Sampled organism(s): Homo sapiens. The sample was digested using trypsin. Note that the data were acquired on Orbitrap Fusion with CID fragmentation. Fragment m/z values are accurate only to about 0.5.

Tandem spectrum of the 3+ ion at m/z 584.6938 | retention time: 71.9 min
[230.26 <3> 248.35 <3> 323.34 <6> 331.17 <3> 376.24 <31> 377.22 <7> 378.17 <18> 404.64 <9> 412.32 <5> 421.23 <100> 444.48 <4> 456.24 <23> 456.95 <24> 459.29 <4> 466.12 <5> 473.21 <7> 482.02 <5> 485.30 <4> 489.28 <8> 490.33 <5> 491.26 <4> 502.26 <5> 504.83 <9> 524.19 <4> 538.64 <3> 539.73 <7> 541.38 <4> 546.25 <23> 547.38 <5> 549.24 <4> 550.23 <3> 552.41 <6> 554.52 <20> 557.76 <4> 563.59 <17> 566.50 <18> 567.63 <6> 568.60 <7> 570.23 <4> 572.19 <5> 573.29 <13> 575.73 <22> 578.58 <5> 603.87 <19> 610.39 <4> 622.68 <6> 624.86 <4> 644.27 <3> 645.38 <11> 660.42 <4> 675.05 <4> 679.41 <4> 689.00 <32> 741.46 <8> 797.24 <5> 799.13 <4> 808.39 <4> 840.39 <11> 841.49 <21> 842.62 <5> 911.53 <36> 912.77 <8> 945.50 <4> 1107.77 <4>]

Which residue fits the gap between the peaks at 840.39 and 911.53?
Observed 71.14, residue mass 71.04, matched to alanine (A).

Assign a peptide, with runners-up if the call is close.
(tmt)-APDDLVAPVVK(ac)K(tmt) (0.99)

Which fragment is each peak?
376.24 = y1, 546.25 = y2, 645.38 = y3, 841.49 = y5, 456.95 = y6^2, 741.46 = b5, 840.39 = b6, 911.53 = b7, 456.24 = b7^2, 504.83 = b8^2, 554.52 = b9^2, 603.87 = b10^2, 689.00 = b11^2, 485.30 = a3, 421.23 = b6^2 or y5^2, 377.22 = y1 isotope, 547.38 = y2 isotope, 842.62 = y5 isotope